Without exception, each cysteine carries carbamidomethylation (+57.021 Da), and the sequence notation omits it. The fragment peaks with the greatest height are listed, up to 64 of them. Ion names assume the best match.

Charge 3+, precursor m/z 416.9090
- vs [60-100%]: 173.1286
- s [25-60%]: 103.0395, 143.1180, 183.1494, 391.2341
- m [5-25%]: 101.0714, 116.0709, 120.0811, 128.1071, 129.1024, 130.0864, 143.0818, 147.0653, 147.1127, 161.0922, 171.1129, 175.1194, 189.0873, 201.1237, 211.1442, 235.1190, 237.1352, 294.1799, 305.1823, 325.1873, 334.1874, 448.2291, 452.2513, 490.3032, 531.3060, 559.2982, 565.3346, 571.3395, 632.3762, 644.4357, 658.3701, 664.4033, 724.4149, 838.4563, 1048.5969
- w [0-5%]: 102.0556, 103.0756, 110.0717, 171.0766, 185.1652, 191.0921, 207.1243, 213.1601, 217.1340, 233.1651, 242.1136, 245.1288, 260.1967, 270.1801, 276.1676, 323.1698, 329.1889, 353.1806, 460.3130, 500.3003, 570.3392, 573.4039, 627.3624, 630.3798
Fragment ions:
- 147.11: y(1)+
- 294.18: y(2)+
- 391.23: y(3)+
- 490.30: y(4)+
- 627.36: y(5)+
- 724.41: y(6)+
- 838.46: y(7)+
- 1048.60: y(9)+
- 201.12: b(2)+
- 129.10: y(1)-H2O+
- 130.09: y(1)-NH3+
- 173.13: a(2)+
- 270.18: a(3)+
- 325.19: internal-PLN
- 334.19: internal-PHV
- 448.23: internal-NPHV
- 559.30: internal-PLNPH
- 658.37: internal-PLNPHV
- 110.07: imm. H
- 120.08: imm. F
Peptide candidates:
  TVPLNPHVPFK, confident, 99%
Calculated monoisotopic mass: 1247.7026 Da | Precursor mass error: +2.0 ppm | Cleavages seen: 8 of 10 | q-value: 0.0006 | From protein: pyruvate dehydrogenase (acetyl-transferring) (Tb10.389.0890, Q388X3) | Location: 14-24 | Taxon: Trypanosoma brucei | Observed mass: 1247.705 Da

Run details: Species sampled: Trypanosoma brucei. The digesting enzyme was trypsin. The instrument was Q Exactive. Multiply charged fragments may be listed at their singly charged m/z, since the data were charge-deconvoluted.